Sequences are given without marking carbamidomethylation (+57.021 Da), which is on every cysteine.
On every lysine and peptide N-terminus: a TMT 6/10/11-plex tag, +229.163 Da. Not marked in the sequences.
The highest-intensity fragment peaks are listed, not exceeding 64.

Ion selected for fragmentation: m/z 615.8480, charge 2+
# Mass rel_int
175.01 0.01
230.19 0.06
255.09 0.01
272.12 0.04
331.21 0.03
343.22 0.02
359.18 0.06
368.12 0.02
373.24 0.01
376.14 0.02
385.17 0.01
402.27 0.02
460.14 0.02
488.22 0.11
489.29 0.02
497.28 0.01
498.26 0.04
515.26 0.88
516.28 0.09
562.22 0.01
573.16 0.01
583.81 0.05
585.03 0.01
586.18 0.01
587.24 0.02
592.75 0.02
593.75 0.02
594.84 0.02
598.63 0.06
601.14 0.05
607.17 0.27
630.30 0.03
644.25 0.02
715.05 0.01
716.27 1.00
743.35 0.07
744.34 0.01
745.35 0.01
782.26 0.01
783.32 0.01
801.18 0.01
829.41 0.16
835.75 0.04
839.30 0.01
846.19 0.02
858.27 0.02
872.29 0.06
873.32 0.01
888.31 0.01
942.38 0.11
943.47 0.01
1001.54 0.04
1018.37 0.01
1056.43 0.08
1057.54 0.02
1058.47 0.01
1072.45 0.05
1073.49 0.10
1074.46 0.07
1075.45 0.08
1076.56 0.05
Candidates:
#1 EEIDLLNR | confident, 99%
Elemental formula: C50[13C]4H92N13[15N]O18
Error: -0.3 ppm
Matched intensity: 69%
Bond coverage: 7 of 7
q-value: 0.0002
Protein: PRKC apoptosis WT1 regulator protein (PAWR, Q96IZ0)
Order taken from the database: none
Fragment assignments: 515.26 is y4; 630.30 is y5; 743.35 is y6; 872.29 is y7; 359.18 is b1; 488.22 is b2; 601.14 is b3; 716.27 is b4; 829.41 is b5; 942.38 is b6; 1056.43 is b7; 272.12 is y2-NH3; 498.26 is y4-NH3; 331.21 is a1; 489.29 is b2 isotope; 516.28 is y4 isotope; 744.34 is y6 isotope; 873.32 is y7 isotope; 943.47 is b6 isotope; 1057.54 is b7 isotope

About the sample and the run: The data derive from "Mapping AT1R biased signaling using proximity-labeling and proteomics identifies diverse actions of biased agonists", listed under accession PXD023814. Sampled organism(s): Homo sapiens. Sample conditions: material: cells (streptavidin-enriched proximity-labeled proteins); genotype: doxycycline-inducible AT1R-APEX overexpression; extract: biotin-streptavidin enrichment; method: TMT multiplexed labeling, Orbitrap. Cleavage enzyme: trypsin. For these spectra the fragmentation method was CID. Fragment m/z values are accurate only to about 0.5.